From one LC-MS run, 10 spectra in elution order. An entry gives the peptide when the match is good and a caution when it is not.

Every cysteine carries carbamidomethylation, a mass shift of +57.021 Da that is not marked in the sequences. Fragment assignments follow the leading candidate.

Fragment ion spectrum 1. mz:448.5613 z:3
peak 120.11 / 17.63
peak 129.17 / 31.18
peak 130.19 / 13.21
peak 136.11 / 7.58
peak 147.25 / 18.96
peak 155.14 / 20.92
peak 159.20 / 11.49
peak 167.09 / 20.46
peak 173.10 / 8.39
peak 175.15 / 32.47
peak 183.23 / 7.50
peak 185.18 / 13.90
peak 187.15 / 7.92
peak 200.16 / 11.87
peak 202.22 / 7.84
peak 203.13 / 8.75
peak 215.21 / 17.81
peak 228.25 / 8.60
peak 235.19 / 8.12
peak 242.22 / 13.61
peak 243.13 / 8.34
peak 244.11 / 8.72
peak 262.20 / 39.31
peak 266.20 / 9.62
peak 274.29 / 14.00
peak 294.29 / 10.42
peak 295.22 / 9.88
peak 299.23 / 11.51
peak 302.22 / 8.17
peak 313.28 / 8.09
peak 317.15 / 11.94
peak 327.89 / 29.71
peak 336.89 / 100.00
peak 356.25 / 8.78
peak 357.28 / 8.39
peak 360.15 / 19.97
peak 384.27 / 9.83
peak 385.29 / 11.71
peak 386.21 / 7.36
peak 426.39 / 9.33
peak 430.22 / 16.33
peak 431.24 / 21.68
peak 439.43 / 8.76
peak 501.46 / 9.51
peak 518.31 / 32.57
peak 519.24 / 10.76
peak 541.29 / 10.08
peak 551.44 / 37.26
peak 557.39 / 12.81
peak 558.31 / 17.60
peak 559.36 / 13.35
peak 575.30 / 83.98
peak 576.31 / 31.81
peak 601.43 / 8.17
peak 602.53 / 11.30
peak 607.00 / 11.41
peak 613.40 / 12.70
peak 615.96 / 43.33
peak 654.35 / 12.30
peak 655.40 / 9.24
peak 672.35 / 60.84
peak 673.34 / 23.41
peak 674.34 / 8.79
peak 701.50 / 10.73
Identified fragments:
m/z 175.15: y1
m/z 360.15: y3
m/z 431.24: y4
m/z 518.31: y5
m/z 575.30: y6
m/z 672.35: y7
m/z 336.89: y7^2
m/z 203.13: b2
m/z 317.15: b3
m/z 430.22: b4
m/z 558.31: b6
m/z 519.24: y5 M+1
m/z 576.31: y6 M+1
m/z 673.34: y7 M+1
Possible peptides: {"DSNIAGIPGSAANR selected as M+1": "confident"}

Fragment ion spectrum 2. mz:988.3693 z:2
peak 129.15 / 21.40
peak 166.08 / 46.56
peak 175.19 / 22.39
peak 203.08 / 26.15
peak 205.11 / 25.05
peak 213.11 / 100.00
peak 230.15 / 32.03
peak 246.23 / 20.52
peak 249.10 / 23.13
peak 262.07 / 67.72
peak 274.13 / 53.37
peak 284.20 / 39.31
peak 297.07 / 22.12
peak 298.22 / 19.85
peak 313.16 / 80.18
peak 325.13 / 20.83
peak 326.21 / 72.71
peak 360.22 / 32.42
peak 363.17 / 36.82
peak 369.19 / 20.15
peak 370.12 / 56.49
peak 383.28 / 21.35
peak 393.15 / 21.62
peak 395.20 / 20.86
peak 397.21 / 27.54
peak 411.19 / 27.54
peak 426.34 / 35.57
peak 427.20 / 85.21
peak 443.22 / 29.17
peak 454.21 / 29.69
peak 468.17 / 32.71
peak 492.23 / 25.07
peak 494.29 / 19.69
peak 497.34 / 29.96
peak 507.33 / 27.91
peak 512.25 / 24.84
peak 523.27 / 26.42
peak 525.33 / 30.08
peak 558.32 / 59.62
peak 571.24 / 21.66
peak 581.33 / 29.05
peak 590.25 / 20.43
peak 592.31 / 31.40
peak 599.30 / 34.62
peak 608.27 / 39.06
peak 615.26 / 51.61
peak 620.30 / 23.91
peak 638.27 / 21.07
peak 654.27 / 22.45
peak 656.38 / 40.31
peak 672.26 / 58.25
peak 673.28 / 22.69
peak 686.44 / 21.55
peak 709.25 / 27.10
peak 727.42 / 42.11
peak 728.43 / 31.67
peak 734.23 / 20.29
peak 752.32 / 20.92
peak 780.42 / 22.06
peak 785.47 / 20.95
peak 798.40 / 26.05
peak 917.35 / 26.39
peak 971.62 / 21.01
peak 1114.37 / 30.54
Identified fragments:
m/z 313.16: y2
m/z 370.12: y3
m/z 427.20: y4
m/z 558.32: y5
m/z 615.26: y6
m/z 672.26: y7
m/z 917.35: y10
m/z 203.08: b2
m/z 274.13: b3
m/z 599.30: b6
m/z 656.38: b7
m/z 727.42: b8
m/z 798.40: b9
m/z 654.27: y7-H2O
m/z 468.17: b5-H2O
m/z 581.33: b6-H2O
m/z 638.27: b7-H2O
m/z 780.42: b9-H2O
m/z 175.19: a2
m/z 246.23: a3
m/z 571.24: a6
m/z 673.28: y7 M+1
Possible peptides: {"SDAPDLGAAGGM(+15.99)GGMGGMGGM(+31.99)M": "leaning", "SDAPDLGAAGGMGGM(+15.99)GGMGGM(+31.99)M": "doubtful"}
Positional isomers that this scan does not fully resolve.

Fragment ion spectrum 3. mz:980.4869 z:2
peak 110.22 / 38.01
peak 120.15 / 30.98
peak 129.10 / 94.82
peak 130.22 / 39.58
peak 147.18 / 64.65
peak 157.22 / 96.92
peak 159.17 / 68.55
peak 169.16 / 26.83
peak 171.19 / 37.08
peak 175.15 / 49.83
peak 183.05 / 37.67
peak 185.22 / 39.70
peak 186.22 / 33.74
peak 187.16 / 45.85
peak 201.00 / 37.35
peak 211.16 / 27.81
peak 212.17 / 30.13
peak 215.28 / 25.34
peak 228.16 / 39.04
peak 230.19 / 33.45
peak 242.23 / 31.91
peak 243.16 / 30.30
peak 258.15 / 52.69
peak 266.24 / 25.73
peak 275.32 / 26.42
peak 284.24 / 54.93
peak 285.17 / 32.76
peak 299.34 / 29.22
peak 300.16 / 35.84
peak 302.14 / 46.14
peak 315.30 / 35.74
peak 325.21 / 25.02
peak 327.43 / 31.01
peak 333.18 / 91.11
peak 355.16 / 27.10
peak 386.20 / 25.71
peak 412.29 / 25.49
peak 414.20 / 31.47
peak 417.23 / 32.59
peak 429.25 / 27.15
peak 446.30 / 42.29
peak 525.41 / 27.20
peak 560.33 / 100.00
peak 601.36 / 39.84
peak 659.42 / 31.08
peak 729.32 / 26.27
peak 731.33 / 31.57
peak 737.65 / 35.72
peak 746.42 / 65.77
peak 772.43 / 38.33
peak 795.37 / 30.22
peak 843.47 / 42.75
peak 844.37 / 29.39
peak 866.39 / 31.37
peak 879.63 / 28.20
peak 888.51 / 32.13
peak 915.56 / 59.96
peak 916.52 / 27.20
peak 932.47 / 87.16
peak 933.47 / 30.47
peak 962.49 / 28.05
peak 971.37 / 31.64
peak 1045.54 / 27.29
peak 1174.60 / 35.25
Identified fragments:
m/z 147.18: y1
m/z 333.18: y3
m/z 446.30: y4
m/z 560.33: y5
m/z 659.42: y6
m/z 746.42: y7
m/z 932.47: y8
m/z 1045.54: y9
m/z 1174.60: y10
m/z 795.37: y14^2
m/z 888.51: y16^2
m/z 185.22: b2
m/z 300.16: b3
m/z 601.36: b6
m/z 129.10: y1-H2O
m/z 429.25: y4-NH3
m/z 879.63: y16-H2O^2
m/z 157.22: a2
m/z 971.37: p-H2O^2
m/z 159.17: W immonium
m/z 933.47: y8 M+1
Possible peptides: {"ALN(+0.98)ADDGKEIWSVNLGEK": "confident"}

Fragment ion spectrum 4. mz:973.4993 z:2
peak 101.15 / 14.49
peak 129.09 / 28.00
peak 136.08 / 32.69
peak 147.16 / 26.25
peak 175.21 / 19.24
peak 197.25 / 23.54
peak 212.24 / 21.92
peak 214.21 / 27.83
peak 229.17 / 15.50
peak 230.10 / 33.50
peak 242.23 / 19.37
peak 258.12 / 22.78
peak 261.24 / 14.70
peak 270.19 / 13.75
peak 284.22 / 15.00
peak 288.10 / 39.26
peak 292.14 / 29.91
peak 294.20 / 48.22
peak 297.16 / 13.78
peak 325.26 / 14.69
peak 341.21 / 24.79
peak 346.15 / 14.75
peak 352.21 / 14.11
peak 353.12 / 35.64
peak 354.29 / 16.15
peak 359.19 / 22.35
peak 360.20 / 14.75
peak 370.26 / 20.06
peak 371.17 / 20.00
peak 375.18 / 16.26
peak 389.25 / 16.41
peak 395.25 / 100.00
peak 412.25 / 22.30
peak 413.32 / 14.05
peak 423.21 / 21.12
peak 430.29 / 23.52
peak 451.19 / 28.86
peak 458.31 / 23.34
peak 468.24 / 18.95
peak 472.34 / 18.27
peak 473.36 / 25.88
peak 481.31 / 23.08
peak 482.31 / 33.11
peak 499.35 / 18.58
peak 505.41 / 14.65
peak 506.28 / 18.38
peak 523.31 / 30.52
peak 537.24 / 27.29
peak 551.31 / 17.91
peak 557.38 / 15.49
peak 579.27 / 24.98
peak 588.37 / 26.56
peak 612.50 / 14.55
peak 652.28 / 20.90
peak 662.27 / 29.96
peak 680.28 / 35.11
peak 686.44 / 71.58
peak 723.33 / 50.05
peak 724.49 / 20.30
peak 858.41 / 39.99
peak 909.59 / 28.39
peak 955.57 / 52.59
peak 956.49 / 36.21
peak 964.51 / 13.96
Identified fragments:
m/z 147.16: y1
m/z 294.20: y2
m/z 537.24: y5
m/z 652.28: y6
m/z 723.33: y7
m/z 909.59: y17^2
m/z 242.23: b2
m/z 370.26: b3
m/z 499.35: b4
m/z 612.50: b5
m/z 129.09: y1-H2O
m/z 352.21: b3-H2O
m/z 353.12: b3-NH3
m/z 481.31: b4-H2O
m/z 482.31: b4-NH3
m/z 101.15: a1
m/z 214.21: a2
m/z 964.51: p-H2O^2
m/z 724.49: y7 M+1
Possible peptides: {"QIQEINTGILIAN(+0.98)GADM(+15.99)K": "confident"}

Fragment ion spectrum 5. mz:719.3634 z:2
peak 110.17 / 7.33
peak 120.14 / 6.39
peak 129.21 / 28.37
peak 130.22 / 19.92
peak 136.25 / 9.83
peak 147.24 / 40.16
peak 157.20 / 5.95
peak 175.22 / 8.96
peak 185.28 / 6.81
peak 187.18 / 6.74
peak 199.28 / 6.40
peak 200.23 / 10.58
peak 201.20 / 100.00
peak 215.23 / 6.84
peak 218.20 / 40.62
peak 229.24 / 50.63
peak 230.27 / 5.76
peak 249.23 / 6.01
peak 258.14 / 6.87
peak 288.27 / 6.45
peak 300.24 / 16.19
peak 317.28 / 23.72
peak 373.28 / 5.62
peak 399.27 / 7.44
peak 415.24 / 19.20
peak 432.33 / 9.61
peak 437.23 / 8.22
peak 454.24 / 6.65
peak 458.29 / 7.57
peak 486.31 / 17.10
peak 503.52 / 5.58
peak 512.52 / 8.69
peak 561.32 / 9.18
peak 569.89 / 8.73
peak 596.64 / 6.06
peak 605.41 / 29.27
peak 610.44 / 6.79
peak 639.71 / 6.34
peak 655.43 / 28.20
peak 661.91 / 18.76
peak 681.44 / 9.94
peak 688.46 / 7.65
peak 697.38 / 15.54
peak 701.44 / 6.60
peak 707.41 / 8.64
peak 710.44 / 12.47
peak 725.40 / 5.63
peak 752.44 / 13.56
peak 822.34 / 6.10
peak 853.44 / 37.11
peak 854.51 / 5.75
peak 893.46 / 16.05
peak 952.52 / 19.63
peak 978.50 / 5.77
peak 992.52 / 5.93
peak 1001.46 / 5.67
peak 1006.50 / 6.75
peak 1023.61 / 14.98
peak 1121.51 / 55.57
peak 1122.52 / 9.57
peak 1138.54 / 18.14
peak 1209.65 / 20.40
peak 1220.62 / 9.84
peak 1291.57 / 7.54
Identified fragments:
m/z 147.24: y1
m/z 218.20: y2
m/z 317.28: y3
m/z 454.24: y4
m/z 610.44: y6
m/z 681.44: y7
m/z 752.44: y8
m/z 853.44: y9
m/z 952.52: y10
m/z 1023.61: y11
m/z 512.52: y11^2
m/z 1138.54: y12
m/z 569.89: y12^2
m/z 1209.65: y13
m/z 605.41: y13^2
m/z 661.91: y14^2
m/z 229.24: b2
m/z 300.24: b3
m/z 415.24: b4
m/z 486.31: b5
m/z 1121.51: b12
m/z 1220.62: b13
m/z 1291.57: b14
m/z 129.21: y1-H2O
m/z 200.23: y2-H2O
m/z 437.23: y4-NH3
m/z 1006.50: y11-NH3
m/z 201.20: a2
m/z 458.29: a5
m/z 710.44: p-H2O^2
m/z 854.51: y9 M+1
m/z 1122.52: b12 M+1
Possible peptides: {"DIADAVTAAGVDVAK with a sodium ion in place of a proton (+21.982 Da) (unlocalised)": "fairly confident"}

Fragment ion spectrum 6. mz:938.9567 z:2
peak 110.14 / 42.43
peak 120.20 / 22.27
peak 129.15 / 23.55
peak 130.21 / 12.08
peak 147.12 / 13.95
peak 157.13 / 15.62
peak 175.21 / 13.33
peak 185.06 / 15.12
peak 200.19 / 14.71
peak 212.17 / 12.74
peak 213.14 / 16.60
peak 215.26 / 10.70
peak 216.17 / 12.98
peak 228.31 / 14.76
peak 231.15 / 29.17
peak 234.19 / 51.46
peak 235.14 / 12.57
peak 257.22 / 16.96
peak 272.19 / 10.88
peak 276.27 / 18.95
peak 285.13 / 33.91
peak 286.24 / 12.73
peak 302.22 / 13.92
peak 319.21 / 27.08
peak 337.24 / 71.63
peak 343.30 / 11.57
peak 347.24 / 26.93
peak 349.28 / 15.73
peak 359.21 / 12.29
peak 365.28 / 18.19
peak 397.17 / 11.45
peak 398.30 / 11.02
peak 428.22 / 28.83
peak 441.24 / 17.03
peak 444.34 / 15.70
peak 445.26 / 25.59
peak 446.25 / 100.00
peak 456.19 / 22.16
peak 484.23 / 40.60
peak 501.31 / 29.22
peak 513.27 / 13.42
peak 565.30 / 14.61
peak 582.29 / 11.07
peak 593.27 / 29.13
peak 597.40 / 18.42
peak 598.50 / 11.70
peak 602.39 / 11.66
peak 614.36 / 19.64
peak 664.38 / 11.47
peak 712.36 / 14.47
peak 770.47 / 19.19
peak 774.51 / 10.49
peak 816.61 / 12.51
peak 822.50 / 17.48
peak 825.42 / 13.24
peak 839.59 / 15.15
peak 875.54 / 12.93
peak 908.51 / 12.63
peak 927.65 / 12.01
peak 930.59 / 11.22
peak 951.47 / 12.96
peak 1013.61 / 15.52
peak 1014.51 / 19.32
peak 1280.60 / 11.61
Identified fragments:
m/z 147.12: y1
m/z 234.19: y2
m/z 349.28: y3
m/z 446.25: y4
m/z 593.27: y5
m/z 664.38: y6
m/z 822.50: y8
m/z 951.47: y9
m/z 1280.60: y12
m/z 839.59: y15^2
m/z 200.19: b2
m/z 337.24: b3
m/z 484.23: b4
m/z 597.40: b5
m/z 712.36: b6
m/z 129.15: y1-H2O
m/z 216.17: y2-H2O
m/z 428.22: y4-H2O
m/z 319.21: b3-H2O
m/z 908.51: b8-H2O
m/z 456.19: a4
m/z 110.14: H immonium
m/z 120.20: F immonium
Possible peptides: {"AQHFIDTLEGTAFPN(+0.98)SK": "confident"}

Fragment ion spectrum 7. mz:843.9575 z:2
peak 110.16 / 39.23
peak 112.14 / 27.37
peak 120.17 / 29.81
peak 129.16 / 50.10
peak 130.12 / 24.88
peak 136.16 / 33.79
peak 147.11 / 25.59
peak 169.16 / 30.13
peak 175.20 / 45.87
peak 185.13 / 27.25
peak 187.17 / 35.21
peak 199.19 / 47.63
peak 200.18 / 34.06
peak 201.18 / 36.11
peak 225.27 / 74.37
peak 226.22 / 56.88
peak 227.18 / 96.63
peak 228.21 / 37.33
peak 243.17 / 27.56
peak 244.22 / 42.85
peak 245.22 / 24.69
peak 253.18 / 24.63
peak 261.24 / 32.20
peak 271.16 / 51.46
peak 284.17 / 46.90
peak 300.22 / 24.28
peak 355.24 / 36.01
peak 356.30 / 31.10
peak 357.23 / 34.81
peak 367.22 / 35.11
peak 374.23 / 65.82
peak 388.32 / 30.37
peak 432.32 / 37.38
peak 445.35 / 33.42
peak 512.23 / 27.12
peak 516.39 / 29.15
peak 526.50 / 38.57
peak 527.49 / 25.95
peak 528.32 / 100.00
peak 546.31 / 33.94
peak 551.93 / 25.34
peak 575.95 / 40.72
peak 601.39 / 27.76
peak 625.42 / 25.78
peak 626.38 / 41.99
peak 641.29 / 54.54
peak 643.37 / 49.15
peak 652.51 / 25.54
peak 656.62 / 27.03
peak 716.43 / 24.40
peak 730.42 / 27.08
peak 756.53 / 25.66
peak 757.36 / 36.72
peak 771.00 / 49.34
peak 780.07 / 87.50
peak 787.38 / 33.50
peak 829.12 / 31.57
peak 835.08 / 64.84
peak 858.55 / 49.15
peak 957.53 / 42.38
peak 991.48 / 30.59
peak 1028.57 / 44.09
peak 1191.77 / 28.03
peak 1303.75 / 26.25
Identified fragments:
m/z 147.11: y1
m/z 388.32: y4
m/z 601.39: y6
m/z 716.43: y7
m/z 787.38: y8
m/z 858.55: y9
m/z 957.53: y10
m/z 1028.57: y11
m/z 227.18: b2
m/z 374.23: b3
m/z 445.35: b4
m/z 546.31: b5
m/z 730.42: b7
m/z 129.16: y1-H2O
m/z 243.17: y2-NH3
m/z 528.32: b5-H2O
m/z 641.29: b6-H2O
m/z 199.19: a2
m/z 835.08: p-H2O^2
m/z 120.17: F immonium
Possible peptides: {"(+26.02)-EAFATLAVAADNVGALK": "fairly confident"}

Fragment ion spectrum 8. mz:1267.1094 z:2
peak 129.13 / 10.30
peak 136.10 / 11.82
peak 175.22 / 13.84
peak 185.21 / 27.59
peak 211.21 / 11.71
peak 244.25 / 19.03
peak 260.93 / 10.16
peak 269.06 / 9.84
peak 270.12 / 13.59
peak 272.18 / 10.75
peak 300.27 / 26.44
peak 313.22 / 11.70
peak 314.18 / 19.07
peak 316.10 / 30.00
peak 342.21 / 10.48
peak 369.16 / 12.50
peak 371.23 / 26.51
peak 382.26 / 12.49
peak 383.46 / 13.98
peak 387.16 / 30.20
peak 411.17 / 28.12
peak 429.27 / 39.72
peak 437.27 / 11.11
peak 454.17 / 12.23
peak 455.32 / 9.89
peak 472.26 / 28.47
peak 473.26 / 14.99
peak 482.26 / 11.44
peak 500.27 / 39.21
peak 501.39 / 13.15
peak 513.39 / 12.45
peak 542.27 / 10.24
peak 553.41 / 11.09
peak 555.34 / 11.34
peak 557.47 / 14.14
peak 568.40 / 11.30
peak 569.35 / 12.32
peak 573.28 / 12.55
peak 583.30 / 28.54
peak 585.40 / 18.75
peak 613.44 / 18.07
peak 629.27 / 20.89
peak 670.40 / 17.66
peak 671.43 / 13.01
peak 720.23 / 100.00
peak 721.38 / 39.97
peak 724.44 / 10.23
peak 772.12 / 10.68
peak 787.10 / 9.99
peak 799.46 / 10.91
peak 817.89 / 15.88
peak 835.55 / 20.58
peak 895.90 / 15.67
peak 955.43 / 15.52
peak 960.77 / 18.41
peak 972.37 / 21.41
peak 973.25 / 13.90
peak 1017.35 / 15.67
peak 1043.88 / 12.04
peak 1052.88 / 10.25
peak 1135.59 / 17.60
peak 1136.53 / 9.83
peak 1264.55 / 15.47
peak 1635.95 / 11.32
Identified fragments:
m/z 583.30: y4
m/z 720.23: y5
m/z 835.55: y6
m/z 972.37: y7
m/z 1135.59: y8
m/z 1264.55: y9
m/z 817.89: y13^2
m/z 895.90: y15^2
m/z 960.77: y16^2
m/z 185.21: b2
m/z 314.18: b3
m/z 429.27: b4
m/z 500.27: b5
m/z 613.44: b6
m/z 799.46: b8
m/z 955.43: y7-NH3
m/z 411.17: b4-H2O
m/z 482.26: b5-H2O
m/z 724.44: b7-H2O
m/z 472.26: a5
m/z 585.40: a6
m/z 136.10: Y immonium
m/z 501.39: b5 M+1
m/z 721.38: y5 M+1
m/z 973.25: y7 M+1
m/z 1136.53: y8 M+1
Possible peptides: {"LAEDALEGVTGLVEYHDHFNRF selected as M+1": "confident"}

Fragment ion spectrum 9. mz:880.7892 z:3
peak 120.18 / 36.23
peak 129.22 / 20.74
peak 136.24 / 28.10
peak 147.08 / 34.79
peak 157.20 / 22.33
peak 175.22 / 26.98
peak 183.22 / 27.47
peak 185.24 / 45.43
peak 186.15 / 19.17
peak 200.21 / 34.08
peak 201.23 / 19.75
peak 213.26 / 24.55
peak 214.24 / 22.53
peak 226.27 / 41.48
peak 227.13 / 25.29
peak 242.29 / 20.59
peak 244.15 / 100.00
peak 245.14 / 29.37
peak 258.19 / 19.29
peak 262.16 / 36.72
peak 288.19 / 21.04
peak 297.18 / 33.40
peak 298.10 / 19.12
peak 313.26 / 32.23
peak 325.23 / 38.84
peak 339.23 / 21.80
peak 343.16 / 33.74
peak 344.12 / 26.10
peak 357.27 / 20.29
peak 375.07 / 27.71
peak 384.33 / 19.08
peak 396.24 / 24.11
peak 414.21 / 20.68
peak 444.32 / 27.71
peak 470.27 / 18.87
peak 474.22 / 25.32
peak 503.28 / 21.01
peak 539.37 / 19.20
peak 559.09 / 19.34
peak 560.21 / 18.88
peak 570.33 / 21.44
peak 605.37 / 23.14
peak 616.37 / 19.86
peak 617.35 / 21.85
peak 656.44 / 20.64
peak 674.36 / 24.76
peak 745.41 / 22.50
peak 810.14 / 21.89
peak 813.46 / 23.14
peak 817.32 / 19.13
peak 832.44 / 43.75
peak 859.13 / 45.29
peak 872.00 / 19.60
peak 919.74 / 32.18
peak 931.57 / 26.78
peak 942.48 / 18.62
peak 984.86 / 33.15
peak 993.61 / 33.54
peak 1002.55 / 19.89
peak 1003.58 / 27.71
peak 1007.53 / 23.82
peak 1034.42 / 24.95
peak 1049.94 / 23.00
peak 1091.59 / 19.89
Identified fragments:
m/z 147.08: y1
m/z 262.16: y2
m/z 605.37: y5
m/z 832.44: y7
m/z 1002.55: y9
m/z 570.33: y10^2
m/z 919.74: y17^2
m/z 993.61: y18^2
m/z 1049.94: y19^2
m/z 244.15: b2
m/z 343.16: b3
m/z 414.21: b4
m/z 396.24: b4-H2O
m/z 120.18: F immonium
Possible peptides: {"ENVAQLFN(+0.98)VLLGDSHGLNIETLDK": "tentative", "ENVAQ(+0.98)LFNVLLGDSHGLNIETLDK": "doubtful"}
Positional isomers that this scan does not fully resolve.

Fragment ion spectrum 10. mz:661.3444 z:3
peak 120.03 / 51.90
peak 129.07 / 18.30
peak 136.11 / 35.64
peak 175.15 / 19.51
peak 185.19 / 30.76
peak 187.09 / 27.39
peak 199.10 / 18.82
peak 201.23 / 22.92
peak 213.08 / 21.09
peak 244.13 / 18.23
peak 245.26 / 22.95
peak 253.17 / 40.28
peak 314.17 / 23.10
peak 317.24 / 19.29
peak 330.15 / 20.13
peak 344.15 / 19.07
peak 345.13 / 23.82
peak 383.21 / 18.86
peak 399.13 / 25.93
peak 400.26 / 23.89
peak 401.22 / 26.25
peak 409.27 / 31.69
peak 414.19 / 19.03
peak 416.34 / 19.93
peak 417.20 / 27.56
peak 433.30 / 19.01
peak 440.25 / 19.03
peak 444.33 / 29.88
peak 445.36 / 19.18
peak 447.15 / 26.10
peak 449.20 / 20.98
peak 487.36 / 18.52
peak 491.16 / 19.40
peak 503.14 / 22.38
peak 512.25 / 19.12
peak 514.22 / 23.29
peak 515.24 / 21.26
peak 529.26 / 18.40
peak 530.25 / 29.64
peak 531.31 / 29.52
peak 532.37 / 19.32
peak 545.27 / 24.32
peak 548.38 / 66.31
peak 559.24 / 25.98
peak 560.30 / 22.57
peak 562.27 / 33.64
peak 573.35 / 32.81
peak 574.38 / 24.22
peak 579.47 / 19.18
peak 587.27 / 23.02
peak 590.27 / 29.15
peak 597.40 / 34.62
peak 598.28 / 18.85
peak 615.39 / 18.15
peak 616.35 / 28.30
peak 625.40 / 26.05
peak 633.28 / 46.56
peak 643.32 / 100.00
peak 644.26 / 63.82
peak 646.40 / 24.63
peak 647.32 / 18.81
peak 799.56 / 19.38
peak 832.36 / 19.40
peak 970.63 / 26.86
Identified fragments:
m/z 175.15: y1
m/z 530.25: y4
m/z 314.17: b3
m/z 633.28: b6
m/z 512.25: y4-H2O
m/z 416.34: b8-H2O^2
m/z 187.09: a2
m/z 201.23: y3^2 or b4^2
m/z 383.21: b4-H2O or y3-H2O
m/z 401.22: y3 or b4
Possible peptides: {"TLVSTMESMLTEKEIIR selected as M+1": "doubtful", "QAWQEMINDKIIISHR": "doubtful"}
The fragments do not clearly separate these candidates.

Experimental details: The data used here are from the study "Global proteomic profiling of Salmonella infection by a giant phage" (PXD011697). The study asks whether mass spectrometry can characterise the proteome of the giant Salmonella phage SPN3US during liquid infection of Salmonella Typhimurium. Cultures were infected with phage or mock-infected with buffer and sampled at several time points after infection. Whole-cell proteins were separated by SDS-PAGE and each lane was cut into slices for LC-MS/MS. The sample: organism: Salmonella enterica serovar Typhimurium; material: cells; medium: M9CA medium with glucose. Enzyme used for proteolysis: trypsin. Instrument used: Orbitrap Fusion Lumos. Fragments were measured at unit resolution, so match them within 0.5 m/z.